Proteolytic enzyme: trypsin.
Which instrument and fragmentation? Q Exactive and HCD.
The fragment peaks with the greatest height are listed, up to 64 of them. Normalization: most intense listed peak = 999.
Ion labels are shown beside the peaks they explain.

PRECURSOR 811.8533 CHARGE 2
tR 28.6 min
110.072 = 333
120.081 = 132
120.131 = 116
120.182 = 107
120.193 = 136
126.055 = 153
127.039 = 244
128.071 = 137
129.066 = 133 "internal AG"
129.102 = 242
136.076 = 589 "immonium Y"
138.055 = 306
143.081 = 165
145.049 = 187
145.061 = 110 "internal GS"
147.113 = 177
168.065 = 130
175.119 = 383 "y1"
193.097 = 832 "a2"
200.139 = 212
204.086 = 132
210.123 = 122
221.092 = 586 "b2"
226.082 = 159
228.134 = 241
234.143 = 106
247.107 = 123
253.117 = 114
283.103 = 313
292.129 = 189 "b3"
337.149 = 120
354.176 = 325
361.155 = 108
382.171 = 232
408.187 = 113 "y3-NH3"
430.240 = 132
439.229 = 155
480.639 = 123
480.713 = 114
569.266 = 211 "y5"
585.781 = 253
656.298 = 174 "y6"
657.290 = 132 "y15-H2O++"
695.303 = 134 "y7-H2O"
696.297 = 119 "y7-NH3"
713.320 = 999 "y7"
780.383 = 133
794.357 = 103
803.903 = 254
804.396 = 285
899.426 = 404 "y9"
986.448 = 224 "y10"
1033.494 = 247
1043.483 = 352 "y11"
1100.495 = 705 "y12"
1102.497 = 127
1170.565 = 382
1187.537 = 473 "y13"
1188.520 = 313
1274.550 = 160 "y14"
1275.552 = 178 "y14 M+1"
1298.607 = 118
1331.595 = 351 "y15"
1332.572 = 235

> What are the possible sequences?
GYAGSSGGSSVGSGSSYR
Certainty: 99%
Also possible: nothing close

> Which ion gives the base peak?
m/z 713.320 is y7: the last 7 residues (GSGSSYR), charge 1+.

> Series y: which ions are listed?
y1, y5, y6, y7, y9, y10, y11, y12, y13, y14 and y15.